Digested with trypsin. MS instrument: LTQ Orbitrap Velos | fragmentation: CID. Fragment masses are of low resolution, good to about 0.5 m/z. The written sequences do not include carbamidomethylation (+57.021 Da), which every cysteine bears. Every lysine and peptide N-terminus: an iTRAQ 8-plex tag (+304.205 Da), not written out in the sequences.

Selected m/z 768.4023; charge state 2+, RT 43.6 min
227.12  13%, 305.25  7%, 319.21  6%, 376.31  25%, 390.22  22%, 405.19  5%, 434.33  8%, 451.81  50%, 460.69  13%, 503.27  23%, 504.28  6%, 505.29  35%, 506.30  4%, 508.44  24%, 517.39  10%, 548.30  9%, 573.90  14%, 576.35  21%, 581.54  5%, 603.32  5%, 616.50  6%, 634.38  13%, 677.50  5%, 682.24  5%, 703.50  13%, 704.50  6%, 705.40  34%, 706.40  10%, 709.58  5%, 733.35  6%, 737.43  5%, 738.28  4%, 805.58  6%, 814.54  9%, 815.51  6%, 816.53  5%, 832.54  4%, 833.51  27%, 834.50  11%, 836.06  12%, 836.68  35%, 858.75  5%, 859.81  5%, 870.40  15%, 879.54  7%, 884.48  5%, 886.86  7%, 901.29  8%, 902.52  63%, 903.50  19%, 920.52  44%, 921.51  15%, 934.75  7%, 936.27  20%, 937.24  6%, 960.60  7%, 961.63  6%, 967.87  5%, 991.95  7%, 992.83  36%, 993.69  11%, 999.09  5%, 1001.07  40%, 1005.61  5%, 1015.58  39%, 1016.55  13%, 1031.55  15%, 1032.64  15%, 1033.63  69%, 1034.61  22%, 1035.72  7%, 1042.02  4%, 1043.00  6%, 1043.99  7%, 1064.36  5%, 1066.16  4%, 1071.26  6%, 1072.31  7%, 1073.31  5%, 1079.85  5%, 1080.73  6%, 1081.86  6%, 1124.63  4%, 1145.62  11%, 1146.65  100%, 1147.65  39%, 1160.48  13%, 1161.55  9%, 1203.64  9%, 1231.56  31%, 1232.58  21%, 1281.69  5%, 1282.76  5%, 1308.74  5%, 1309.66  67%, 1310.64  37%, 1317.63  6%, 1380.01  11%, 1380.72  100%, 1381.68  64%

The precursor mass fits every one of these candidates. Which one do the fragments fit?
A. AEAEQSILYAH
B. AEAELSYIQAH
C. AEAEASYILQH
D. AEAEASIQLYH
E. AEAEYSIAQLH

Option: A; peptide: AEAEQSILYAH.

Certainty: 99%
Peak assignments: 227.12 -> y(2), 390.22 -> y(3), 503.27 -> y(4), 616.50 -> y(5), 703.50 -> y(6), 960.60 -> y(8), 1031.55 -> y(9), 1160.48 -> y(10), 376.31 -> b(1), 505.29 -> b(2), 576.35 -> b(3), 705.40 -> b(4), 833.51 -> b(5), 920.52 -> b(6), 1033.63 -> b(7), 1146.65 -> b(8), 1309.66 -> b(9), 1380.72 -> b(10), 902.52 -> b(6)-H2O, 1015.58 -> b(7)-H2O, 548.30 -> a(3), 677.50 -> a(4), 1005.61 -> a(7), 1281.69 -> a(9), 504.28 -> y(4) iso1, 506.30 -> b(2) iso1, 704.50 -> y(6) iso1, 706.40 -> b(4) iso1, 834.50 -> b(5) iso1, 921.51 -> b(6) iso1, 1034.61 -> b(7) iso1, 1147.65 -> b(8) iso1, 1161.55 -> y(10) iso1, 1310.64 -> b(9) iso1, 1381.68 -> b(10) iso1